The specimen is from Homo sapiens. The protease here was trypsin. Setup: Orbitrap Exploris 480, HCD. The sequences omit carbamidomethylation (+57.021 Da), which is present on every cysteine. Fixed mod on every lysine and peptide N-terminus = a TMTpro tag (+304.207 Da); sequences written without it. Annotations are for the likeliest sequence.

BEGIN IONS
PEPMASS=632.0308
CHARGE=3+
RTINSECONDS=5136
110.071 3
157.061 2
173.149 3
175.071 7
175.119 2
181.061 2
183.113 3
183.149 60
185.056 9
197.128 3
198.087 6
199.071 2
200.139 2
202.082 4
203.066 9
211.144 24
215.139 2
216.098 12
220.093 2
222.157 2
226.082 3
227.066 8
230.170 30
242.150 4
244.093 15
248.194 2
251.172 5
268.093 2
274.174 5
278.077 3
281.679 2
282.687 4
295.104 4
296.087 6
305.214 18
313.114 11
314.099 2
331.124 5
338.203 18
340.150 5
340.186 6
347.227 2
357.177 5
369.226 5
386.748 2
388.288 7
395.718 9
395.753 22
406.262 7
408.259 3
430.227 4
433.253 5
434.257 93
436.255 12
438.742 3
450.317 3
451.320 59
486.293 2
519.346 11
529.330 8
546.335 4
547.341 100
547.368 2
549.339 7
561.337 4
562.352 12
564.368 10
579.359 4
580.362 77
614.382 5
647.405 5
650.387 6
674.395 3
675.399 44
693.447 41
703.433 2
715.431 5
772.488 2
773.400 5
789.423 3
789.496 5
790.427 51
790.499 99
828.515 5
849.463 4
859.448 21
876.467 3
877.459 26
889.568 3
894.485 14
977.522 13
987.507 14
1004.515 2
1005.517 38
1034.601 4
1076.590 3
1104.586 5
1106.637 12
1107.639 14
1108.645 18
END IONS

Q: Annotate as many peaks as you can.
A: 451.32: y_1 +K, 580.36: y_2 +E, 693.45: y_3 +L, 347.23: y_3++, 790.50: y_4 +P, 395.75: y_4++, 889.57: y_5 +V, 434.26: b_1 +E, 547.34: b_2 +I, 675.40: b_3 +Q, 790.43: b_4 +D, 877.46: b_5 +S, 1005.52: b_6 +Q, 1104.59: b_7 +V, 562.35: y_2-H2O, 281.68: y_2-H2O++, 772.49: y_4-H2O, 386.75: y_4-H2O++, 529.33: b_2-H2O, 773.40: b_4-NH3, 859.45: b_5-H2O, 987.51: b_6-H2O, 406.26: a_1, 519.35: a_2, 647.41: a_3, 849.46: a_5, 977.52: a_6, 1076.59: a_7, 175.07: int(DS-CO), 183.15: int(PL-CO), 185.06: int(DS-H2O), 197.13: int(VP), 198.09: int(SQ-H2O), 203.07: int(DS), 211.14: int(PL), 216.10: int(SQ), 242.15: int(IQ), 244.09: int(QD), 313.11: int(QDS-H2O), 331.12: int(QDS), 340.19: int(PLE), 357.18: int(IQD), 305.21: tag ion

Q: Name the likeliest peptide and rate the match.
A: EIQDSQVPLEK [secure, 99%]

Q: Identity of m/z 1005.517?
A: The ion observed at m/z 1005.517 is b_6. It represents the first 6 residues (EIQDSQ), charge 1+.

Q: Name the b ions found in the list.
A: b1, b2, b3, b4, b5, b6 and b7.

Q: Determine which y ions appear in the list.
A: y1, y2, y3, y4 and y5.